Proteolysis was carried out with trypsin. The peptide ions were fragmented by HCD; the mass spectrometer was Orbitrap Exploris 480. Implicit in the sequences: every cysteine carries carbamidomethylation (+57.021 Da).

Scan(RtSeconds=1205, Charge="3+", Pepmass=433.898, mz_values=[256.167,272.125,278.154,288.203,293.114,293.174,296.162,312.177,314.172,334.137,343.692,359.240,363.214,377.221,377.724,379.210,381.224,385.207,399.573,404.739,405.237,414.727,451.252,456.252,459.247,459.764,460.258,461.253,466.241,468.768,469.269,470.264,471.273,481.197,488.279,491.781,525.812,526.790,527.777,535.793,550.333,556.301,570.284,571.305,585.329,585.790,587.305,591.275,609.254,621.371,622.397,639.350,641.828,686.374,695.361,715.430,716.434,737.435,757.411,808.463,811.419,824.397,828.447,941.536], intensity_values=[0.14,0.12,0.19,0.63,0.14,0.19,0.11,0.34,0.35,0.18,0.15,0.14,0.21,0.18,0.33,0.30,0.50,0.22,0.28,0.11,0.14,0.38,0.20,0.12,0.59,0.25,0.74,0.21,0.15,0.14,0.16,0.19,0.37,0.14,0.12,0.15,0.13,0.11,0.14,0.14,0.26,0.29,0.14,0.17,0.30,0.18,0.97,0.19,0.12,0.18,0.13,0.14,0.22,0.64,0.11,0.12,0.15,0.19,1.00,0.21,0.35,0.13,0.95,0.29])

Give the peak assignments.
312.177 (y2), 459.247 (y3), 587.305 (y4), 686.374 (y5), 343.692 (y5++), 757.411 (y6), 379.210 (y6++), 828.447 (y7), 414.727 (y7++), 941.536 (y8), 471.273 (y8++), 535.793 (y9++), 571.305 (y10++), 570.284 (y4-NH3), 811.419 (y7-NH3), 526.790 (y9-H2O++), 695.361 (b8-H2O), 256.167 (int LAA), 272.125 (int AAE), 296.162 (int AEL-H2O), 314.172 (int AEL), 385.207 (int AAEL)

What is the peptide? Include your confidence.
SAAELAAVQFHR (very high)
Probably mixed in: TSYEQAIQADLKPHK, 4+, precursor 432.98. Ions: 381.224 (y3), 481.197 (b4), 609.254 (b5), 737.435 (y6), 808.463 (y7)